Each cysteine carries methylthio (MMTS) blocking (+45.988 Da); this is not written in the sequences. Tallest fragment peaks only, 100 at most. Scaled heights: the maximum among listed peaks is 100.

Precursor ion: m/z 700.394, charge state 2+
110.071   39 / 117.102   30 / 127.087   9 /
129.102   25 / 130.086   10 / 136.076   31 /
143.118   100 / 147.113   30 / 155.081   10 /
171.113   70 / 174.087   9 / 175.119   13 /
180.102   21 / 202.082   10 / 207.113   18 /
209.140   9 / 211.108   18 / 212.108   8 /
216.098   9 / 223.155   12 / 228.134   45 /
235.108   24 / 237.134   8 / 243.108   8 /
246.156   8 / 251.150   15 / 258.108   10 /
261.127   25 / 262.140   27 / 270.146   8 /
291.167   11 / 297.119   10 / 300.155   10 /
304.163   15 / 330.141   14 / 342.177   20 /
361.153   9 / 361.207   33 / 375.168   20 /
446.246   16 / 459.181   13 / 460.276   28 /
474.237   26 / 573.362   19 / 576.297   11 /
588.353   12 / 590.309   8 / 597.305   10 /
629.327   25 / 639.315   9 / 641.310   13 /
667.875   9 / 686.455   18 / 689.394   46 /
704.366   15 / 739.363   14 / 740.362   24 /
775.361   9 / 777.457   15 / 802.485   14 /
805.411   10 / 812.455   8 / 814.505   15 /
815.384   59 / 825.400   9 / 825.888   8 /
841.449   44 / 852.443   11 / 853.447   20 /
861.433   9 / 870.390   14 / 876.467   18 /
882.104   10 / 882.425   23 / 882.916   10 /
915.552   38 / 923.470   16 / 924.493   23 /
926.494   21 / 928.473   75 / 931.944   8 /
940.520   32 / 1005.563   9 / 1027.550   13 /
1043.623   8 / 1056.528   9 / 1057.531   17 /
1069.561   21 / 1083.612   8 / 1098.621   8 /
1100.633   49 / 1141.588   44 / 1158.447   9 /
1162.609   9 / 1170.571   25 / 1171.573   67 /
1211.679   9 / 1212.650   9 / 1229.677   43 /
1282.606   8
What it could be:
  AVEGQTQLLVVDK: confident, 99%
Chemical formula: C61H106N16O21
Intensity explained: 27%
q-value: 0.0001
Measured neutral mass: 1398.773 Da
Residues whose order the peaks leave open: A1-V2, G4-Q5, Q7-L8
Ions assigned: 143.118: a(2), 171.113: b(2), 1100.633: y(10), 1229.677: y(11), 915.552: y(8), 361.207: y(3), 940.520: b(9), 147.113: y(1), 460.276: y(4), 262.140: y(2), 129.102: y(1)-H2O, 573.362: y(5), 814.505: y(7), 300.155: b(3), 130.086: y(1)-NH3, 1212.650: y(11)-NH3, 1083.612: y(10)-NH3
Probably mixed in: IM[Oxidation]NVIGEPIDER/2 at m/z 701.36, with 175.119: y(1), 261.127: b(2), 304.163: y(2), 375.168: b(3), 474.237: b(4), 629.327: y(5), 928.473: y(8), 1027.550: y(9), 1141.588: y(10)

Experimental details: Sample: Rattus norvegicus. Recorded for this sample: strain: BXH6 recombinant inbred; material: liver; genotype: Tuft1 nonsense mutant. Protease used: trypsin. Acquired on Orbitrap Exploris 480 with HCD.